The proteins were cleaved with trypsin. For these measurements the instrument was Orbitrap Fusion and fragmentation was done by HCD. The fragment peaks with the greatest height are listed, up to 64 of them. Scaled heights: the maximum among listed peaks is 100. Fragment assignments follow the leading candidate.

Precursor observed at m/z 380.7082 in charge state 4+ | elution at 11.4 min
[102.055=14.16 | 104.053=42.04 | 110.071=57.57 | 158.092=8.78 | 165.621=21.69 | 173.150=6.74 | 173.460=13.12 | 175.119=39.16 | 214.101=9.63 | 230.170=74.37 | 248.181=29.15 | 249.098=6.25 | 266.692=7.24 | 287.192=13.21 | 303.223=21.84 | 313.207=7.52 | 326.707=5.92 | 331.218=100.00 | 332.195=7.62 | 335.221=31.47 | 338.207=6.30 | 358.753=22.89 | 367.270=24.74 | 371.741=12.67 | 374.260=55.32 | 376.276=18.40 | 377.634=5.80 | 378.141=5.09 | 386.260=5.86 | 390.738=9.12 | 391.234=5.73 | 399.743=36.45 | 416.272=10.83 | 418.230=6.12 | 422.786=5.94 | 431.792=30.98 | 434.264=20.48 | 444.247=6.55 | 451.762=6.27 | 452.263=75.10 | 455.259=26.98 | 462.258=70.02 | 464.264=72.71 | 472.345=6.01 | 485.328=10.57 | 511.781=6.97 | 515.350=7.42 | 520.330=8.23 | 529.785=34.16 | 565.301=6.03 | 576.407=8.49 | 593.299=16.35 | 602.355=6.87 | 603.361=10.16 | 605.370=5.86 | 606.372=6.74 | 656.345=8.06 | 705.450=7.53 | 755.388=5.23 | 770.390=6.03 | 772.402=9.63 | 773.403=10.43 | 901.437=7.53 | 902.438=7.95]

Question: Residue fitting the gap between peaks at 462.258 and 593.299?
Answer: A gap of 131.041 fits methionine (M), residue mass 131.040.

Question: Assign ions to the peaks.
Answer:
E immonium: 102.055
M immonium: 104.053
H immonium: 110.071
y(1)-NH3+: 158.092
y(1)+: 175.119
tag ion: 230.170
y(2)++: 266.692
a(1)+: 303.223
y(3)-NH3++: 326.707
b(1)+: 331.218
y(3)++: 335.221
y(4)-H2O++: 390.738
y(4)++: 399.743
a(2)+: 434.264
b(2)-H2O+: 444.247
y(5)-H2O++: 455.259
b(2)+: 462.258
y(5)++: 464.264
y(2)-NH3+: 515.350
y(6)++: 529.785
a(3)+: 565.301
b(3)+: 593.299

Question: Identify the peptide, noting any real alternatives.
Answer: [+229.1629]-TMMEEHK[+229.1629]R (99%)

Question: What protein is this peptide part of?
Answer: Meiosis-specific nuclear structural protein 1 (MNS1, Q8NEH6), residues 161 to 168.

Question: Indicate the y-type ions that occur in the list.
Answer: y1, y2, y3, y4, y5 and y6.

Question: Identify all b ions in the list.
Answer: b1, b2 and b3.

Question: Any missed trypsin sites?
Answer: Missed after K7; count 1.